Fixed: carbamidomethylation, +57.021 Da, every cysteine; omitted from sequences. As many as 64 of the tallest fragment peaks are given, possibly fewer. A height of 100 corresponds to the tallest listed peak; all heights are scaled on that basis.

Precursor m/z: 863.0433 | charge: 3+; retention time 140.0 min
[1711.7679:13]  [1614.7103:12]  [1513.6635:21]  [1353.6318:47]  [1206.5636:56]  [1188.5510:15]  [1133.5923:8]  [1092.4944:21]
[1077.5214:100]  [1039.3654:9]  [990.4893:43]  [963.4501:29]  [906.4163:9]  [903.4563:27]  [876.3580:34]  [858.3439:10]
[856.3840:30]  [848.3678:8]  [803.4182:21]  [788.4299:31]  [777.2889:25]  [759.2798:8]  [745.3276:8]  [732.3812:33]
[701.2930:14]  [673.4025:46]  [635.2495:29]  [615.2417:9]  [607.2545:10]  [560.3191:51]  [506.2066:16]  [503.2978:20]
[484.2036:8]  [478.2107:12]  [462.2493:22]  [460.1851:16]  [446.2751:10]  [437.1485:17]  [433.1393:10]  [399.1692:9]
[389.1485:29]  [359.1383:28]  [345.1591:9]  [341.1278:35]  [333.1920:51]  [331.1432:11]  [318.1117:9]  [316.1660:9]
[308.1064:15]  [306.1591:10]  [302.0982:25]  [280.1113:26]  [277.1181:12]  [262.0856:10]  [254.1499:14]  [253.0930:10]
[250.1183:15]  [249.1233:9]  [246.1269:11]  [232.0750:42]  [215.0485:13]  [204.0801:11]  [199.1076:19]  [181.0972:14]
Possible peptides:
  ACLDEGMVPTCFESSDDLGGLWK [0.99]
Precursor mass error: +0.2 ppm
Matched intensity: 77%
Bond coverage: 18 of 22
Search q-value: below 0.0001
Protein match: Flavin-containing monooxygenase (LOC127350568, A0A8C4DID8)
Location: 20-42
Residues whose order the peaks leave open: A1-C2, E5-M7, W22-K23
Assigned peaks:
y_2	333.1920
y_3	446.2751
y_4	503.2978
y_5	560.3191
y_6	673.4025
y_7	788.4299
y_8	903.4563
y_9	990.4893
y_10	1077.5214
y_11	1206.5636
y_12	1353.6318
y_13	1513.6635
y_14	1614.7103
y_15	1711.7679
y_15^2+	856.3840
b_2	232.0750
b_3	345.1591
b_4	460.1851
b_7	777.2889
b_8	876.3580
y_2-17	316.1660
y_11-18	1188.5510
b_7-18	759.2798
b_8-18	858.3439
a_2	204.0801
a_8	848.3678
internal-PT-18	181.0972
internal-PT	199.1076
internal-FE-28	249.1233
internal-TC	262.0856
internal-FE	277.1181
internal-CF-28	280.1113
internal-DEG	302.0982
internal-CF	308.1064
internal-EGM	318.1117
internal-PTC-18	341.1278
internal-PTC	359.1383
internal-CLD	389.1485
internal-DEGM	433.1393
internal-CFE	437.1485
internal-PTCF	506.2066
internal-PTCFE	635.2495

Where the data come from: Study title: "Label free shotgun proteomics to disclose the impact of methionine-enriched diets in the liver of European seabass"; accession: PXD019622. Species: Dicentrarchus labrax. Sample conditions: material: liver; time: 85 days of feeding. Proteins were proteolysed with trypsin. Measured on Q Exactive.